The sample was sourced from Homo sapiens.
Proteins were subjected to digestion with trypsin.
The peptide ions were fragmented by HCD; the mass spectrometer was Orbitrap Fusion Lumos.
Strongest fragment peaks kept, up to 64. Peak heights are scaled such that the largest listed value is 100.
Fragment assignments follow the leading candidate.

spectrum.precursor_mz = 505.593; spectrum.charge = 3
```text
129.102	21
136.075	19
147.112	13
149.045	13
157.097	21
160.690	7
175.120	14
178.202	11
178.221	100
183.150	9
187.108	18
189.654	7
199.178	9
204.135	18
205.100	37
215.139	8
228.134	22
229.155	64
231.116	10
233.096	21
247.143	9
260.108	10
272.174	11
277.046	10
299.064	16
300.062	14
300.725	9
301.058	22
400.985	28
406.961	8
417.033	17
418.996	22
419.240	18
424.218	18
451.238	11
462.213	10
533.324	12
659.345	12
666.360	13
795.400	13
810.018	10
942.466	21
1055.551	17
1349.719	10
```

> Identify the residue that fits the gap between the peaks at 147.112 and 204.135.
The residue mass of glycine (G) is 57.021, which matches the gap of 57.023.

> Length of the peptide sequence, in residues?
It has 12 residues.

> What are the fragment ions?
147.112,y1 +K
204.135,y2 +G
424.218,y4 +GY
666.360,y5 +K(gg)
795.400,y6 +E
942.466,y7 +F
1055.551,y8 +L
233.096,b2 +TM
129.102,y1-18
187.108,y2-17
205.100,a2
136.075,immonium Y

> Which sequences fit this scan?
TMVQLFEK(gg)GYGK (0.99)

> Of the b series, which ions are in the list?
b2.